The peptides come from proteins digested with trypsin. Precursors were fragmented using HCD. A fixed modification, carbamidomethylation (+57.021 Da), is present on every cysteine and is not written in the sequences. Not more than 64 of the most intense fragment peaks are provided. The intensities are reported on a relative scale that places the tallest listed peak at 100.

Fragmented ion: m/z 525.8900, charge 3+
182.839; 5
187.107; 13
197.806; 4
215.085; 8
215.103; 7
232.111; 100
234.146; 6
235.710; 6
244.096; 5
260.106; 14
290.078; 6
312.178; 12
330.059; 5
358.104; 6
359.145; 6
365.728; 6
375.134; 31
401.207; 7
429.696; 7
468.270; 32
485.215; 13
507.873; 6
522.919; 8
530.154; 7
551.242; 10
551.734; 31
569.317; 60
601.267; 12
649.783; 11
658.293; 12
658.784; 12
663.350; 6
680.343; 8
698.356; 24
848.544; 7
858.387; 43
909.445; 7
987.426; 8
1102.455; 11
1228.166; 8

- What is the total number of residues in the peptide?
  Peptide length = 13 residues.

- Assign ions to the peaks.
  312.178 is y2 | 468.270 is y4 | 569.317 is y5 | 698.356 is y6 | 858.387 is y7 | 429.696 is y7++ | 987.426 is y8 | 1102.455 is y9 | 551.734 is y9++ | 601.267 is y10++ | 658.784 is y11++ | 260.106 is b2 | 375.134 is b3 | 680.343 is y6-H2O | 485.215 is y8-H2O++ | 649.783 is y11-H2O++ | 232.111 is a2 | 187.107 is internal VD-CO | 215.103 is internal VD | 290.078 is internal EC

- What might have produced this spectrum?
  * CVDVN[Deamidated]ECETGVHR 0.99